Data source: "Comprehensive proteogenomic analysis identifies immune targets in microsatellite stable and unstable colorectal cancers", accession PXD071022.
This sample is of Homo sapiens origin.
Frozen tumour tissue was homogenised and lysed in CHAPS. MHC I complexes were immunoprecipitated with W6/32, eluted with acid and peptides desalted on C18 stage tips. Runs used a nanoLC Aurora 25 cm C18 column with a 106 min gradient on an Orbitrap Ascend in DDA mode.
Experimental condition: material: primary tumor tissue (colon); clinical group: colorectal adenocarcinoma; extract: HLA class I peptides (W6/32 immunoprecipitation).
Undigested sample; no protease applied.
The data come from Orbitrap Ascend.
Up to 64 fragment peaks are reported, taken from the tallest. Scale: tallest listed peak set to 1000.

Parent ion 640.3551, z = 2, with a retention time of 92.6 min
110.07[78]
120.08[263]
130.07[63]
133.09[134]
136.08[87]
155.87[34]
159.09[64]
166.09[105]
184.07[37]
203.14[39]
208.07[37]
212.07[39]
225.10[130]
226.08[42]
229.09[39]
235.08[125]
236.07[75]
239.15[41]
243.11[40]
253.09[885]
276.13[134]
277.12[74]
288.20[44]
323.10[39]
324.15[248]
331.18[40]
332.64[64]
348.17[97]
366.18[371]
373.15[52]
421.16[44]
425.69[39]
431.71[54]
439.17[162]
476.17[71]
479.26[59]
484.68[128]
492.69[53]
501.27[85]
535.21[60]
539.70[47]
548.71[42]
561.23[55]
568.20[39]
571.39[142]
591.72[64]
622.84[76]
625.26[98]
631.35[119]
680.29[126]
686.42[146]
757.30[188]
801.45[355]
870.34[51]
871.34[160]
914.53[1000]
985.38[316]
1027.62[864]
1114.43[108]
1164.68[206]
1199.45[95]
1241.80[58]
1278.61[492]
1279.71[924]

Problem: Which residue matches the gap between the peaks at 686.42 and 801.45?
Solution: That is a gap of 115.03, so it matches aspartate (D) (residue mass 115.03).

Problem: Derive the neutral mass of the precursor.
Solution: It is 1278.696 Da, since (m/z − 1.00728) × 2 gives that value.

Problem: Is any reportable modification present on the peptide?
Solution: Negative.

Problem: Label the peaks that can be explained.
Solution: 288.20 = y_2+ +RL; 571.39 = y_5+ +ALV; 686.42 = y_6+ +D; 801.45 = y_7+ +D; 914.53 = y_8+ +I; 1027.62 = y_9+ +I; 1164.68 = y_10+ +H; 253.09 = b_2+ +DH; 366.18 = b_3+ +I; 479.26 = b_4+ +I; 235.08 = b_2-H2O+; 348.17 = b_3-H2O+; 225.10 = a_2+; 631.35 = precursor-H2O++; 1279.71 = precursor+; 110.07 = immonium H

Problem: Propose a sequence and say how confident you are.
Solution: DHIIDDALVRL
P(correct): 99%